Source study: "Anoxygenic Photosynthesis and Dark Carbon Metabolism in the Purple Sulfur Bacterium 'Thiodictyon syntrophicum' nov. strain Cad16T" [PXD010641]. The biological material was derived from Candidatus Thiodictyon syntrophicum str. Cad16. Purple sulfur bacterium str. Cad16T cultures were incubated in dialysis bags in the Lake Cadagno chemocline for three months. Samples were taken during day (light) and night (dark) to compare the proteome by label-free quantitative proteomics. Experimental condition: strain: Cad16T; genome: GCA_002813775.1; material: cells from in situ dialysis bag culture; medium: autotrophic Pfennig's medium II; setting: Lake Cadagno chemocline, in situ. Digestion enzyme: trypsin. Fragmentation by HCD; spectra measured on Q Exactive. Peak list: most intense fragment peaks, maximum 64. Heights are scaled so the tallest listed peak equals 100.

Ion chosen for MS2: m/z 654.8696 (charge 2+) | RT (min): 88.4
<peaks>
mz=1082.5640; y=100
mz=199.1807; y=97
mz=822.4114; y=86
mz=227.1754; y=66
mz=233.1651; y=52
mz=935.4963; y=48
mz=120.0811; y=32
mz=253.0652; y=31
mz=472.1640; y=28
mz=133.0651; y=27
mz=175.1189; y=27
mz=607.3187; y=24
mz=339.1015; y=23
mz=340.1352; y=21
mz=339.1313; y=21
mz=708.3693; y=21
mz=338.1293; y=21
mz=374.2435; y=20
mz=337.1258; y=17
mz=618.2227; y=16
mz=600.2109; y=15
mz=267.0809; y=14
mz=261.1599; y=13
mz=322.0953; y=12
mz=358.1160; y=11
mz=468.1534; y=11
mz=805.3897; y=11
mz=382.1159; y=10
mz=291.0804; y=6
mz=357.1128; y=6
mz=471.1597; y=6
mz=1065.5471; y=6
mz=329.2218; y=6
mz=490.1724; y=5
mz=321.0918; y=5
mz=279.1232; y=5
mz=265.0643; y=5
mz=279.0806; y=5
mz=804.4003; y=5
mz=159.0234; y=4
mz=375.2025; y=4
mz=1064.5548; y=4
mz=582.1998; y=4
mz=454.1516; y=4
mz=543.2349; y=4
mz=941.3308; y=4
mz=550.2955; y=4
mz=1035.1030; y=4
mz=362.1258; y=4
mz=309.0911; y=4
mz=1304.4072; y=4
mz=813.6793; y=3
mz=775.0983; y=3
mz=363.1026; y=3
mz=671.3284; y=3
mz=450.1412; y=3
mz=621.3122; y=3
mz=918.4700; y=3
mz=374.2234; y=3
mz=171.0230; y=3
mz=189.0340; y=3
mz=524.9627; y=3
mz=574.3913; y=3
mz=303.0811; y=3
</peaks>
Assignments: 175.1189 y(1) +R | 550.2955 y(4) +FLD | 607.3187 y(5) +G | 708.3693 y(6) +T | 822.4114 y(7) +N | 935.4963 y(8) +I | 1082.5640 y(9) +F | 227.1754 b(2) +LI | 374.2435 b(3) +F | 804.4003 y(7)-H2O | 805.3897 y(7)-NH3 | 918.4700 y(8)-NH3 | 1064.5548 y(9)-H2O | 199.1807 a(2) | 233.1651 IF-CO internal | 261.1599 IF internal | 375.2025 FIN internal | 120.0811 F immonium
Peptide: LIFINTGFLDR
Est. probability: 0.99
PTMs: none; Molecular formula: C62H97N15O16; Precursor error: +0.7 ppm; Matched intensity: 60%; Backbone bonds with an ion: 7 of 10; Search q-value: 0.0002; Taxon: Candidatus Thiodictyon; Precursor neutral mass: 1307.725 Da; Order taken from the database: F8-D10